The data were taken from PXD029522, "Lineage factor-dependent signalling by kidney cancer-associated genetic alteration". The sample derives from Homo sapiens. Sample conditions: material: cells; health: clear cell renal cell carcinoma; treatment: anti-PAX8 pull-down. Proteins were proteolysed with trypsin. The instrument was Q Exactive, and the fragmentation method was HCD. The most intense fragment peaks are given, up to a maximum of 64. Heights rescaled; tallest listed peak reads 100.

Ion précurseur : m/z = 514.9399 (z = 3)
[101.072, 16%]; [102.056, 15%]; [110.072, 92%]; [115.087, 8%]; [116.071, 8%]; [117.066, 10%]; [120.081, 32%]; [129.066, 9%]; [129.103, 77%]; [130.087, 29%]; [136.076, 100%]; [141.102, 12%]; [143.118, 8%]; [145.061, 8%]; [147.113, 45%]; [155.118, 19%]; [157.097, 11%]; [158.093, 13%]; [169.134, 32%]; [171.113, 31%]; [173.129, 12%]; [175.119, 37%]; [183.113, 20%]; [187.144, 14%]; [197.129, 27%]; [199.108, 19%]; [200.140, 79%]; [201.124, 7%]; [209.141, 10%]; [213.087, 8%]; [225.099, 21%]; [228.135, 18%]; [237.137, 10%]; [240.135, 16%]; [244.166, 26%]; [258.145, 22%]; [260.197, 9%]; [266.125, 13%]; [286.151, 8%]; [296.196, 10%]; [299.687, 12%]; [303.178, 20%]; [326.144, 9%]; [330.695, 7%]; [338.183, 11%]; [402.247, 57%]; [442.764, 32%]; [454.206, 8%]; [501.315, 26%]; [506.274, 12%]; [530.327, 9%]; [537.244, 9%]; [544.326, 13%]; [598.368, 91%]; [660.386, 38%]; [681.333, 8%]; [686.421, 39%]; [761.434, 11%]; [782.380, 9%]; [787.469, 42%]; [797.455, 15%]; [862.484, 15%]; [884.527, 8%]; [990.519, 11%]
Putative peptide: NLSTHQTYPVVAGR
Reliability: 0.99
Molecular formula: C67H107N21O21; Error: +1.8 ppm; Explained intensity: 54%; Bond coverage: 8 of 13; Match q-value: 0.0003; Neutral mass: 1541.798 Da
Interpreted peaks: {"imm. Y": 136.076, "imm. H": 110.072, "y6": 598.368, "a2": 200.140, "y4": 402.247, "y1": 175.119, "internal-PV-CO": 169.134, "internal-VA": 171.113, "internal-PV": 197.129, "y5": 501.315, "y3": 303.178, "internal-LS-H2O": 183.113, "b2": 228.135, "imm. Q": 101.072, "y8": 862.484, "internal-HQ": 266.125, "y1-NH3": 158.093, "internal-LS-CO": 173.129, "y6^2+": 299.687, "y7": 761.434, "internal-PVV": 296.196, "b7": 782.380, "internal-STH": 326.144, "internal-AG": 129.066, "y3-NH3": 286.151, "b6": 681.333, "internal-VA-CO": 143.118, "internal-STHQ": 454.206, "internal-LS": 201.124}